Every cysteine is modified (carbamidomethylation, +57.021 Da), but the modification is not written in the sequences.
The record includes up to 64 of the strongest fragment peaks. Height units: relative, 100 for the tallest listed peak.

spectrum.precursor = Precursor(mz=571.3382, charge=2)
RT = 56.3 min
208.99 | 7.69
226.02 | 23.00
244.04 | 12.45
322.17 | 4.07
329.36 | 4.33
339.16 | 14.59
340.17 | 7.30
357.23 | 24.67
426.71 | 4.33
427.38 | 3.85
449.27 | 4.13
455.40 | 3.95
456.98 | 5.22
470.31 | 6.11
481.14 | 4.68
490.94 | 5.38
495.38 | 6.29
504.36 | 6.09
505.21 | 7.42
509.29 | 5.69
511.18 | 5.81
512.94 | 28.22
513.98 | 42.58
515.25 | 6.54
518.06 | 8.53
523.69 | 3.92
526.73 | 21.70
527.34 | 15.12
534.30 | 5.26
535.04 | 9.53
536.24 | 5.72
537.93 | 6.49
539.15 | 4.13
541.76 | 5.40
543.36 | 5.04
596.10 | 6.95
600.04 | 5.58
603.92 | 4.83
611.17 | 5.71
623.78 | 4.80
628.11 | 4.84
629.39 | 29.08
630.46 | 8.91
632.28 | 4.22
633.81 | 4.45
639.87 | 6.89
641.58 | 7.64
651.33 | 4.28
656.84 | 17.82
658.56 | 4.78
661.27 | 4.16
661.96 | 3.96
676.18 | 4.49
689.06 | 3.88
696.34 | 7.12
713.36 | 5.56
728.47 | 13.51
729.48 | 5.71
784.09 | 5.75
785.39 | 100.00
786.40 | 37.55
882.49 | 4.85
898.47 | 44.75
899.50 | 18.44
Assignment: DKIGVNRVGIA
Probability: 99%
Chemical formula: C49H88N16O15 | Theoretical neutral mass: 1140.6615 Da | Backbone bonds with an ion: 8 of 10 | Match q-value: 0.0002 | Protein: Homocitrate synthase, mitochondrial (lys4, Q9Y823)
Assigned peaks:
208.99 | 7.69 none
226.02 | 23.00 b2-H2O
244.04 | 12.45 b2
322.17 | 4.07 none
329.36 | 4.33 none
339.16 | 14.59 b3-H2O
340.17 | 7.30 none
357.23 | 24.67 b3
426.71 | 4.33 none
427.38 | 3.85 none
449.27 | 4.13 none
455.40 | 3.95 none
456.98 | 5.22 none
470.31 | 6.11 none
481.14 | 4.68 none
490.94 | 5.38 none
495.38 | 6.29 b5-H2O
504.36 | 6.09 none
505.21 | 7.42 none
509.29 | 5.69 none
511.18 | 5.81 none
512.94 | 28.22 none
513.98 | 42.58 y10++
515.25 | 6.54 y5
518.06 | 8.53 none
523.69 | 3.92 none
526.73 | 21.70 b10++
527.34 | 15.12 none
534.30 | 5.26 none
535.04 | 9.53 none
536.24 | 5.72 none
537.93 | 6.49 none
539.15 | 4.13 none
541.76 | 5.40 none
543.36 | 5.04 none
596.10 | 6.95 none
600.04 | 5.58 none
603.92 | 4.83 none
611.17 | 5.71 none
623.78 | 4.80 none
628.11 | 4.84 none
629.39 | 29.08 y6
630.46 | 8.91 y6 isotope
632.28 | 4.22 none
633.81 | 4.45 none
639.87 | 6.89 none
641.58 | 7.64 none
651.33 | 4.28 none
656.84 | 17.82 none
658.56 | 4.78 none
661.27 | 4.16 none
661.96 | 3.96 none
676.18 | 4.49 none
689.06 | 3.88 none
696.34 | 7.12 none
713.36 | 5.56 none
728.47 | 13.51 y7
729.48 | 5.71 y7 isotope
784.09 | 5.75 none
785.39 | 100.00 y8
786.40 | 37.55 y8 isotope
882.49 | 4.85 b8
898.47 | 44.75 y9
899.50 | 18.44 y9 isotope

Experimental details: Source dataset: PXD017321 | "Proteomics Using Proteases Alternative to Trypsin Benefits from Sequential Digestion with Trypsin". Sample species: Schizosaccharomyces pombe OY26. Conditions of this sample: strain: oy26; material: whole cell lysate; extract: in-gel digest with AspN. The sample was digested using Asp-N. Tandem mass spectra were obtained on LTQ Orbitrap Elite by means of CID fragmentation. MS2 resolution: low (0.5 m/z tolerance).